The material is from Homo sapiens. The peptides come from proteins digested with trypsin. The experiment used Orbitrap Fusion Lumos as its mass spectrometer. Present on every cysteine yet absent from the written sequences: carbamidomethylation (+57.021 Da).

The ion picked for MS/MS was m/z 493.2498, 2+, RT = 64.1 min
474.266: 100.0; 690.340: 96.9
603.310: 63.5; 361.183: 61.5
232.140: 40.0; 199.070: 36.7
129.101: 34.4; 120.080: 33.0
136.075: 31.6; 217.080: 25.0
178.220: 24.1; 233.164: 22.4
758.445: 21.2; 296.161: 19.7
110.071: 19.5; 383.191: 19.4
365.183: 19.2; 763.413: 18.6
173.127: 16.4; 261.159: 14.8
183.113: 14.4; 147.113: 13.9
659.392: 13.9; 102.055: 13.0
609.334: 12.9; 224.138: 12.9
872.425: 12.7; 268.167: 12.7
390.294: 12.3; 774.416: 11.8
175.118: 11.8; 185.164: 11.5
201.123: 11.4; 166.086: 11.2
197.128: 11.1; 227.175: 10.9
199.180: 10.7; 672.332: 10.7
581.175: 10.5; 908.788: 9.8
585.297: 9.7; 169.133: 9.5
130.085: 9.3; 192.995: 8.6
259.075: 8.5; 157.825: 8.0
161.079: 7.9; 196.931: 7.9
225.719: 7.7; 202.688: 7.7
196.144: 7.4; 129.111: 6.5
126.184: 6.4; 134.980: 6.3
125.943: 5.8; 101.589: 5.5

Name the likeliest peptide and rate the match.
(pyro)-QALSEIEGR (0.99)

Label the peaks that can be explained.
102.055 E immonium
173.127 int LS-CO
175.118 y1
183.113 int LS-H2O
199.070 int SE-H2O
201.123 int LS
217.080 int SE
232.140 y2
268.167 a3
296.161 b3
361.183 y3
365.183 b4-H2O
383.191 b4
474.266 y4
585.297 y5-H2O
603.310 y5
672.332 y6-H2O
690.340 y6